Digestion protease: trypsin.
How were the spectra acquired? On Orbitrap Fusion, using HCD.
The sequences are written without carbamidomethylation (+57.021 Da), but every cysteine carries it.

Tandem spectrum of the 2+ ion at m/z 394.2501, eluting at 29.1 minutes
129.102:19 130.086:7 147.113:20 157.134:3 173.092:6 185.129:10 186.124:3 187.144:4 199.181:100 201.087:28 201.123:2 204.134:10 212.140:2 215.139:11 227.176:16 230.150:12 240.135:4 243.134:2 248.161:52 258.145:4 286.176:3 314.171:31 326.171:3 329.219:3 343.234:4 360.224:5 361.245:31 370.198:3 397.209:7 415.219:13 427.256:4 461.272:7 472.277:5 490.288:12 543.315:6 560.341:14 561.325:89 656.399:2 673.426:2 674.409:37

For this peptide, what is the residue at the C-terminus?
K (lysine).

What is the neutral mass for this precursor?
First m/z − 1.00728, then × 2: 786.486 Da.

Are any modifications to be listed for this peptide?
None.

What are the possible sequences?
1) IIAELTK 99%

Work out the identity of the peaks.
147.113: y1 +K
248.161: y2 +T
361.245: y3 +L
490.288: y4 +E
561.325: y5 +A
674.409: y6 +I
227.176: b2 +II
427.256: b4 +AE
129.102: y1-H2O
130.086: y1-NH3
230.150: y2-H2O
343.234: y3-H2O
472.277: y4-H2O
543.315: y5-H2O
656.399: y6-H2O
199.181: a2
157.134: internal-IA-CO
173.092: internal-AE-CO
185.129: internal-IA
187.144: internal-LT-CO
201.087: internal-AE
215.139: internal-LT
243.134: internal-EL
314.171: internal-IAE
415.219: internal-AELT
Apparently also in the isolation window: LIVTGVGK (2+), giving y2 204.134, y4 360.224, y5 461.272, y6 560.341, y7 673.426